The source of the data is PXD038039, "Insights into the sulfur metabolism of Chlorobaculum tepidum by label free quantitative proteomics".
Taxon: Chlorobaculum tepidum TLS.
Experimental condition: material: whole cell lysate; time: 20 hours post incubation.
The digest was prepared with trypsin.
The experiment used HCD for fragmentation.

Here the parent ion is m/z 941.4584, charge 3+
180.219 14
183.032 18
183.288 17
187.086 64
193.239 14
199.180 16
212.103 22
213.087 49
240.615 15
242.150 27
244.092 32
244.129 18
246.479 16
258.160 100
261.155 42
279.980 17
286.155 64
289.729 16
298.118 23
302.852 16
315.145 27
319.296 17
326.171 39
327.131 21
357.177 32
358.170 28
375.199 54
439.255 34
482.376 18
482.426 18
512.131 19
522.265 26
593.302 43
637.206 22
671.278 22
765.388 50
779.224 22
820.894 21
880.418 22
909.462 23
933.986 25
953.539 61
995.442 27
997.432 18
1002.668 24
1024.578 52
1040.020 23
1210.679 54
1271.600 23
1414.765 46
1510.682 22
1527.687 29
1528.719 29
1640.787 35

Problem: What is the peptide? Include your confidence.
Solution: VWQTDNPDLIIQEFKDDATAFNNK
Assignment confidence: near certain, 99%

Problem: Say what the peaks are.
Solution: y2-NH3 = 244.129; a2 = 258.160; y2 = 261.155; b2 = 286.155; internal PDL = 326.171; internal DNP = 327.131; y3-NH3 = 358.170; y3 = 375.199; internal PDLI = 439.255; y4 = 522.265; y5 = 593.302; y7 = 765.388; y14++ = 820.894; y8 = 880.418; y16++ = 933.986; y9 = 995.442; y18++ = 1040.020; y13-NH3 = 1510.682; y13 = 1527.687; y14 = 1640.787

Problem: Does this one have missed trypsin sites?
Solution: Count: 1. Location: after K15.

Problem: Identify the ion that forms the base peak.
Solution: The peak at m/z 258.160 belongs to a2, i.e. the first 2 residues (VW), charge 1+, minus CO.